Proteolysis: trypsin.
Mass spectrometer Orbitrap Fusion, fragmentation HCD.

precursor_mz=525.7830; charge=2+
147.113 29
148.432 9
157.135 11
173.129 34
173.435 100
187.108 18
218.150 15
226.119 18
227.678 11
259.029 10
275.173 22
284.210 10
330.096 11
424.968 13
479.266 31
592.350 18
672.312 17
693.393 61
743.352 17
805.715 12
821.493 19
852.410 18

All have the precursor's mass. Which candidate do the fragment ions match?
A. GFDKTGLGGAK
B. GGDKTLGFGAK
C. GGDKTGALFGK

Pick B, GGDKTLGFGAK.

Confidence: near certain
Peak annotations: 147.113 is y1 +K, 218.150 is y2 +A, 275.173 is y3 +G, 479.266 is y5 +GF, 592.350 is y6 +L, 693.393 is y7 +T, 821.493 is y8 +K